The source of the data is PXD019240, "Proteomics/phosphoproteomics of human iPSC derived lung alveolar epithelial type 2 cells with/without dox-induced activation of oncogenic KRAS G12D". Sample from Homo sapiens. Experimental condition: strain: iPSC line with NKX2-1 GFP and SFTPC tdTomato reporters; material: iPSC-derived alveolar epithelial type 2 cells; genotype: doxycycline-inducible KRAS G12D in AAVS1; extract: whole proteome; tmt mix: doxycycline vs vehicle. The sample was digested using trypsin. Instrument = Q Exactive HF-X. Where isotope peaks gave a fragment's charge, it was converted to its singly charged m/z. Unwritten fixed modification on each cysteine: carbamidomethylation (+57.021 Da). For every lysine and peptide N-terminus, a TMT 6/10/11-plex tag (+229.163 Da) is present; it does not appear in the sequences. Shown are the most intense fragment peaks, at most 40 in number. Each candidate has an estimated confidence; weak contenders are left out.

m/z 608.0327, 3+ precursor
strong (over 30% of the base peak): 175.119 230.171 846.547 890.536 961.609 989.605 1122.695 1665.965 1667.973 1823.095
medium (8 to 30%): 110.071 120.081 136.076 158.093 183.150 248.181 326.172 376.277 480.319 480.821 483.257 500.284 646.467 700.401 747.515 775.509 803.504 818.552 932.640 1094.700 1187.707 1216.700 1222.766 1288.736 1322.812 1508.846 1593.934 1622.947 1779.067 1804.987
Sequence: SKTALYVTPLDR, 0.99
Modified residues: only the fixed ones; Error: -0.2 ppm; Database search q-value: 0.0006; Organism: Homo sapiens; Observed mass: 1821.076 Da
Fragment assignments: whole tag = 230.17, y1 = 175.12, b6 = 1122.70, b4 = 846.55, b5++ isotope = 480.82, a4 = 818.55, b5++ = 480.32, immonium Y = 136.08, a6 = 1094.70, b8 = 1322.81, b3 = 775.51, y4 = 500.28, y4-NH3 = 483.26, int(PLD) = 326.17, y1-NH3 = 158.09, a2 = 646.47, a3 = 747.52, y6 = 700.40